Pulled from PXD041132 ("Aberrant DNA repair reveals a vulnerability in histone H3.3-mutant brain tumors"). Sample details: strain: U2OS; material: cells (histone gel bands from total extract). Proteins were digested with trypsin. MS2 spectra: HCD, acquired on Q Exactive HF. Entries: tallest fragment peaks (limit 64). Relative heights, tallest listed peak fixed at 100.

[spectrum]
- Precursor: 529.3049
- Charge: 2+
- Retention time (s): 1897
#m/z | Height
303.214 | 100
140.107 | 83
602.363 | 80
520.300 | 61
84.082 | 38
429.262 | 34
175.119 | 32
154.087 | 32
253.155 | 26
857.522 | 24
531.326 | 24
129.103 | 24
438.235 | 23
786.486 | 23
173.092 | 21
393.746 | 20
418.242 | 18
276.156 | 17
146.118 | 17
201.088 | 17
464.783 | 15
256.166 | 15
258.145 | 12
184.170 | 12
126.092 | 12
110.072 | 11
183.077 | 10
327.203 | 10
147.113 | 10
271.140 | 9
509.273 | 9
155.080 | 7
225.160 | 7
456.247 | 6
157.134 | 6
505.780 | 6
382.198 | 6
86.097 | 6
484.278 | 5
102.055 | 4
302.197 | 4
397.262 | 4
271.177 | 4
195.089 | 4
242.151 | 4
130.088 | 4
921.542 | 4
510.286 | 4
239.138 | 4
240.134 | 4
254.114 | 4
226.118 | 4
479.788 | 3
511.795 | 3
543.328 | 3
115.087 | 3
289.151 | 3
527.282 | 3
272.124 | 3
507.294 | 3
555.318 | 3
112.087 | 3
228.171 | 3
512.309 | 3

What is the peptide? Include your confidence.
1) EAAK(prop)ALDKR (probable)

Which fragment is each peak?
84.082 = immonium K-NH3 | 86.097 = immonium L/I | 102.055 = a1 | 112.087 = immonium R-NH3 | 173.092 = a2 | 175.119 = y1 | 183.077 = b2-H2O | 201.088 = b2 | 228.171 = int. AK(prop)-CO | 254.114 = b3-H2O | 256.166 = int. AK(prop) | 272.124 = b3 | 303.214 = y2 | 327.203 = int. AAK(prop) | 393.746 = y6²⁺ | 418.242 = y3 | 429.262 = y7²⁺ | 438.235 = b4-H2O | 456.247 = b4 | 464.783 = y8²⁺ | 484.278 = int. K(prop)ALD | 509.273 = b5-H2O | 520.300 = precursor-H2O²⁺ | 527.282 = b5 | 531.326 = y4 | 602.363 = y5 | 786.486 = y6 | 857.522 = y7

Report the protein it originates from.
Small ribosomal subunit protein eS12 (RPS12, P25398), residues 37 to 45.

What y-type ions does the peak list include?
y1, y2, y3, y4, y5, y6, y7 and y8.

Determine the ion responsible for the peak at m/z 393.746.
At m/z 393.746 the ion is y6²⁺, which denotes the last 6 residues (KALDKR), charge 2+.

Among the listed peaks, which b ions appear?
b2, b3, b4 and b5.